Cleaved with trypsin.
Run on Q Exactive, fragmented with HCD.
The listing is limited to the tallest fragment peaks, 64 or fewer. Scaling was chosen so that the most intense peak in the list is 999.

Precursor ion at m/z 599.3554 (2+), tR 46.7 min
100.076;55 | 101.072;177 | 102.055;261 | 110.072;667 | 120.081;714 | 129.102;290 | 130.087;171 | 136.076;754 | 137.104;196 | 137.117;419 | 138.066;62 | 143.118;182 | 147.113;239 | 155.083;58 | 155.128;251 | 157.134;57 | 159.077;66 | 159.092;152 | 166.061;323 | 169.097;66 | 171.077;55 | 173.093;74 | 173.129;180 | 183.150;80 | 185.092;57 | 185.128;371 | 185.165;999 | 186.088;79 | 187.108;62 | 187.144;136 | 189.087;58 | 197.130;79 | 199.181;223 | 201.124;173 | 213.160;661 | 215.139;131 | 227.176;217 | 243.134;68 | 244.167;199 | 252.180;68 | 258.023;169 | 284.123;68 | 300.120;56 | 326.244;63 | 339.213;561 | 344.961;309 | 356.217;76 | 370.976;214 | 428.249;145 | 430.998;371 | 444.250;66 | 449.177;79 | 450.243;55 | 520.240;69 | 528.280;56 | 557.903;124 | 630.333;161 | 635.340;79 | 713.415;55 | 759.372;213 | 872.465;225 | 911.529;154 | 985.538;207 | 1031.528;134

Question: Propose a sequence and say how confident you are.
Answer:
* IVILEYQPSK[Label:13C(6)15N(2)], 99%

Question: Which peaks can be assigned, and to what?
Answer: 155.128: y1 +K[Label:13C(6)15N(2)], 339.213: y3 +PS, 630.333: y5 +YQ, 759.372: y6 +E, 872.465: y7 +L, 985.538: y8 +I, 213.160: b2 +IV, 326.244: b3 +I, 137.117: y1-H2O, 450.243: y4-NH3, 713.415: b6-H2O, 185.165: a2, 356.217: int. ILE, 101.072: immonium Q, 102.055: immonium E, 136.076: immonium Y

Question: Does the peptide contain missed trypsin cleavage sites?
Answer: Zero.

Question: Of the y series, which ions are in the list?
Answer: y1, y3, y5, y6, y7 and y8.

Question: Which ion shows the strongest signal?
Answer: Peak m/z 185.165 -> a2: the first 2 residues (IV), charge 1+, minus CO.